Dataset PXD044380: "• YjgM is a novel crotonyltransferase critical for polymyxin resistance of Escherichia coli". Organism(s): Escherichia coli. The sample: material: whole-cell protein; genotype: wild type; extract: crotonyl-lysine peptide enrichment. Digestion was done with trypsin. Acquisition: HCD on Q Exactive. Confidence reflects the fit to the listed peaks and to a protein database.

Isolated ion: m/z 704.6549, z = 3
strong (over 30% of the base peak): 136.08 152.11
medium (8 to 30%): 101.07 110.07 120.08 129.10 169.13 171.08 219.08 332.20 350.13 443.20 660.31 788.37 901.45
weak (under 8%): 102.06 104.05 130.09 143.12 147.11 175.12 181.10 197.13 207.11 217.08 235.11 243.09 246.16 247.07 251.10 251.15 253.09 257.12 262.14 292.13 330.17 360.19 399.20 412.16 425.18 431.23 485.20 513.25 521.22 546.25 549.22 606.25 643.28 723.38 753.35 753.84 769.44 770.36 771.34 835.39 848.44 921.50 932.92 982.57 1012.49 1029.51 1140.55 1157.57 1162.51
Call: DMK[+68.0262]YADYQQIQFNHDK
Probability: 99%
PTMs: crotonylation on K3
Formula: C94H134N24O30S
Calculated mass: 2110.9418 Da
Explained intensity: 56%
Protein: Glucans biosynthesis protein G (mdoG, P67556)
Fragment matches: 147.11 -> y1 | 262.14 -> y2 | 399.20 -> y3 | 513.25 -> y4 | 257.12 -> y4(2+) | 660.31 -> y5 | 788.37 -> y6 | 901.45 -> y7 | 1029.51 -> y8 | 1157.57 -> y9 | 835.39 -> y13(2+) | 247.07 -> b2 | 443.20 -> b3 | 606.25 -> b4 | 129.10 -> y1-18 | 130.09 -> y1-17 | 643.28 -> y5-17 | 770.36 -> y6-18 | 771.34 -> y6-17 | 1012.49 -> y8-17 | 1140.55 -> y9-17 | 425.18 -> b3-18 | 219.08 -> a2 | 207.11 -> internal YA-28 | 235.11 -> internal YA | 253.09 -> internal HD | 292.13 -> internal YQ | 332.20 -> internal K[+68.0262]Y-28 | 350.13 -> internal YAD | 360.19 -> internal K[+68.0262]Y | 431.23 -> internal K[+68.0262]YA | 546.25 -> internal K[+68.0262]YAD | 101.07 -> imm Q | 104.05 -> imm M | 110.07 -> imm H | 120.08 -> imm F | 136.08 -> imm Y